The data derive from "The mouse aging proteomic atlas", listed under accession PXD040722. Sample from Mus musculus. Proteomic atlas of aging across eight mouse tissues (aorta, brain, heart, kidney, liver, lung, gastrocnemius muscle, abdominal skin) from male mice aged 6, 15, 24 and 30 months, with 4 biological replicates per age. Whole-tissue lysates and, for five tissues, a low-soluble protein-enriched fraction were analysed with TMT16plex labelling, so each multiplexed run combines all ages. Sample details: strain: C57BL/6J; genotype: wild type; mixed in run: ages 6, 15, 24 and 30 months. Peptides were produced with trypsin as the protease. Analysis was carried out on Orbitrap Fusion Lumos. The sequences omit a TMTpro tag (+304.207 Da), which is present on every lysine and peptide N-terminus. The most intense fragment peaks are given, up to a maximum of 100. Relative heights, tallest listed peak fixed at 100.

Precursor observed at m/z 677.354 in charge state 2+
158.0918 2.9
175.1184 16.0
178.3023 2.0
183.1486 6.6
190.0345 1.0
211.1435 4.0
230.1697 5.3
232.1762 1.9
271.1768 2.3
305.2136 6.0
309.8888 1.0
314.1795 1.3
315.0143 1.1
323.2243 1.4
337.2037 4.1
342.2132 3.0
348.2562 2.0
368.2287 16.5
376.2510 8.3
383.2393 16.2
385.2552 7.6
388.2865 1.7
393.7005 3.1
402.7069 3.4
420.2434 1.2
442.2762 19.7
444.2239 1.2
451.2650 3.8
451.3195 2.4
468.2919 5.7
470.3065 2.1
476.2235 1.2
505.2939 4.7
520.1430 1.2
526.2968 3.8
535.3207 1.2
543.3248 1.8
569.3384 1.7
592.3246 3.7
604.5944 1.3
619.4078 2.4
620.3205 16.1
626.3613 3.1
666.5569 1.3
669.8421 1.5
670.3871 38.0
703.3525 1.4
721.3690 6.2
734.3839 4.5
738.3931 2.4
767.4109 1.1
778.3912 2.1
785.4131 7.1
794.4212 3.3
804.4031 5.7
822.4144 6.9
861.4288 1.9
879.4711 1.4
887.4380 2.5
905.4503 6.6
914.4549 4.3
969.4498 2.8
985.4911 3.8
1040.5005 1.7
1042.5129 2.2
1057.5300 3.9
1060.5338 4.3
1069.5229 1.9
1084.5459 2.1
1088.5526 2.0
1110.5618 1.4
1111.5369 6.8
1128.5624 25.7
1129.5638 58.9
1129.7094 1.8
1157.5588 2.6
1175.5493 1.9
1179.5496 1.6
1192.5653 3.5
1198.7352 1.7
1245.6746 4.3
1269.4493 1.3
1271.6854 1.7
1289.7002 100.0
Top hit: AEDTTM[+15.9949]PIR [0.99]
Bond coverage: 7 of 8; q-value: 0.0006; Taxon: Mus musculus; Observed mass: 1352.693 Da
Marked peaks: 175.1184 -> y1, 385.2552 -> y3, 734.3839 -> y6, 376.2510 -> b1, 505.2939 -> b2, 620.3205 -> b3, 721.3690 -> b4, 822.4144 -> b5, 969.4498 -> b6, 158.0918 -> y1-NH3, 271.1768 -> y2-NH3, 368.2287 -> y3-NH3, 468.2919 -> y4-CH4SO, 569.3384 -> y5-CH4SO, 670.3871 -> y6-CH4SO, 785.4131 -> y7-CH4SO, 914.4549 -> y8-CH4SO, 703.3525 -> b4-H2O, 804.4031 -> b5-H2O, 905.4503 -> b6-CH4SO, 348.2562 -> a1, 592.3246 -> a3, 794.4212 -> a5, 305.2136 -> cleaved tag